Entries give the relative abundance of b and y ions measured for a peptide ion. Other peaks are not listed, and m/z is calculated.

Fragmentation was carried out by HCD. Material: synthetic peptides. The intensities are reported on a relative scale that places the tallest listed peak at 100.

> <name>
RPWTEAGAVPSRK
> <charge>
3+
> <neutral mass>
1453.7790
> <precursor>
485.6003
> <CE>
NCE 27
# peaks
147.113,1% (y1); 244.153,21% (y4(2+)); 254.161,2% (b2); 293.687,5% (y5(2+)); 329.206,1% (y6(2+));
335.669,1% (b5(2+)); 357.716,3% (y7(2+)); 371.188,3% (b6(2+)); 390.246,2% (y3); 393.235,3% (y8(2+));
399.698,10% (b7(2+)); 435.217,14% (b8(2+)); 440.240,1% (b3); 457.756,1% (y9(2+)); 484.751,2% (b9(2+));
487.299,100% (y4); 508.280,1% (y10(2+)); 541.288,2% (b4); 586.367,9% (y5); 601.320,1% (y11(2+));
649.846,1% (y12(2+)); 654.844,1% (b12(2+)); 657.404,3% (y6); 670.331,8% (b5); 714.426,7% (y7);
741.368,4% (b6); 785.463,3% (y8); 798.389,17% (b7); 869.426,47% (b8); 914.505,1% (y9);
968.495,7% (b9)
//

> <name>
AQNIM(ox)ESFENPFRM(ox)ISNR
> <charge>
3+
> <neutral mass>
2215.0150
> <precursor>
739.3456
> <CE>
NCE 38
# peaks
175.119,50% (y1); 200.103,100% (b2); 289.162,3% (y2); 314.146,50% (b3); 376.194,12% (y3);
427.230,4% (b4); 489.278,11% (y4); 575.793,9% (y9(2+)); 640.314,3% (y10(2+)); 713.848,6% (y11(2+));
757.364,18% (y12(2+)); 821.886,20% (y13(2+)); 895.403,5% (y14(2+))
//

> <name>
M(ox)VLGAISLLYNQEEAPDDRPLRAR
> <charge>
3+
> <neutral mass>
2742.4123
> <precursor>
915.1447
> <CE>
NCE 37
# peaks
175.119,43% (y1); 246.156,15% (y2); 247.111,100% (b2); 306.701,5% (y5(2+)); 360.195,77% (b3);
384.751,29% (y6(2+)); 417.217,12% (b4); 442.265,49% (y7(2+)); 488.254,15% (b5); 583.823,16% (y10(2+));
612.394,45% (y5); 648.344,9% (y11(2+)); 688.370,6% (b7); 712.866,5% (y12(2+)); 768.495,51% (y6);
833.916,8% (y14(2+)); 883.522,40% (y7); 915.448,29% (y15(2+)); 971.990,11% (y16(2+)); 1028.532,5% (y17(2+));
1072.048,24% (y18(2+)); 1115.046,19% (b20(2+)); 1128.590,7% (y19(2+)); 1164.109,9% (y20(2+)); 1192.620,24% (y21(2+));
1249.161,16% (y22(2+)); 1249.639,19% (b22(2+))
//

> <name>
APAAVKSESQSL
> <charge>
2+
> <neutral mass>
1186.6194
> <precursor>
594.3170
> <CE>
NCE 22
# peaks
132.102,9% (y1); 169.097,34% (b2); 219.134,84% (y2); 240.134,29% (b3); 311.171,37% (b4);
347.193,6% (y3); 410.240,57% (b5); 434.225,13% (y4); 485.254,36% (b10(2+)); 510.272,4% (y10(2+));
528.770,100% (b11(2+)); 538.335,10% (b6); 558.798,96% (y11(2+)); 563.267,3% (y5); 625.367,3% (b7);
650.299,12% (y6); 754.409,18% (b8); 778.394,49% (y7); 841.441,15% (b9); 877.463,42% (y8);
948.500,31% (y9); 969.500,76% (b10); 1019.537,51% (y10); 1056.532,9% (b11); 1116.589,3% (y11)
//

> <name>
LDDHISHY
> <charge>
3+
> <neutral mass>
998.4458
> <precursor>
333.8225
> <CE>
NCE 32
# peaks
182.081,79% (y1); 229.118,6% (b2); 319.140,100% (y2); 328.661,88% (y5(2+)); 344.145,6% (b3);
386.175,17% (y6(2+)); 406.172,84% (y3); 443.688,20% (y7(2+)); 481.204,54% (b4); 519.256,48% (y4);
656.315,9% (y5)
//

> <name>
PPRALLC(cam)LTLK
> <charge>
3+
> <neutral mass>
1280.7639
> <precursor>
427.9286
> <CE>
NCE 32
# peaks
147.113,31% (y1); 176.111,1% (b3(2+)); 195.113,1% (b2); 211.629,3% (b4(2+)); 260.197,16% (y2);
268.171,5% (b5(2+)); 317.683,1% (y5(2+)); 324.713,5% (b6(2+)); 351.214,1% (b3); 361.245,13% (y3);
404.729,23% (b7(2+)); 422.251,3% (b4); 461.271,5% (b8(2+)); 466.286,1% (y8(2+)); 474.329,7% (y4);
511.794,3% (b9(2+)); 535.335,16% (b5); 544.336,2% (y9(2+)); 592.863,100% (y10(2+)); 634.359,13% (y5);
648.419,11% (b6); 747.443,3% (y6); 808.450,4% (b7); 860.527,1% (y7); 921.534,4% (b8);
931.565,2% (y8); 1022.582,3% (b9)
//

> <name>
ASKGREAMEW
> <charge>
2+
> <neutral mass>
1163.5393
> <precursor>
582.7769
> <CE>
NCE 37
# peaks
159.076,23% (b2); 205.097,100% (y1); 315.172,9% (b6(2+)); 350.690,8% (b7(2+)); 416.211,10% (b8(2+));
480.732,15% (b9(2+)); 500.294,6% (b5); 547.258,9% (y9(2+)); 629.337,24% (b6); 700.374,37% (b7);
831.414,70% (b8); 878.383,91% (y7); 960.457,82% (b9); 1006.477,27% (y8); 1093.510,9% (y9)
//